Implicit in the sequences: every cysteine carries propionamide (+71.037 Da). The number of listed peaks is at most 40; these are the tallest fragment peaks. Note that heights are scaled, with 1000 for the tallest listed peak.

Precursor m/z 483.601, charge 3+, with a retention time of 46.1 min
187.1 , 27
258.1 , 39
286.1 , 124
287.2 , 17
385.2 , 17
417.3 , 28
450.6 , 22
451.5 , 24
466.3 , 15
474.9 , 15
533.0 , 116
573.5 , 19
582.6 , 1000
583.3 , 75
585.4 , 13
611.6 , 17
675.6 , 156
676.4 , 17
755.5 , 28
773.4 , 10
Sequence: VWVYKGDALLER
P(correct): 99%
PTMs: none
Molecular formula: C68H105N17O18
Share of listed intensity explained: 87%
Bond coverage: 5 of 11
Measured neutral mass: 1447.781 Da
Annotation: 258.1: a2; 286.1: b2; 385.2: b3; 417.3: y3; 450.6: y11^3; 533.0: y9^2; 582.6: y10^2; 675.6: y11^2; 755.5: y7-18; 773.4: y7

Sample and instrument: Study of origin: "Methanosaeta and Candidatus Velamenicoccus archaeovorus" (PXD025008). Conditions of this sample: run type: fraction series; organism: Methanosaeta and Candidatus Velamenicoccus archaeovorus (enrichment culture); material: cells; medium: methanogenic medium with limonene as carbon source; extract: 10 000 S pellet (10kS cells); fraction: gel slice 10. Enzyme: trypsin. Instrument = LTQ Orbitrap Velos; fragmentation = CID. Expect fragment mass errors of up to 0.5 m/z.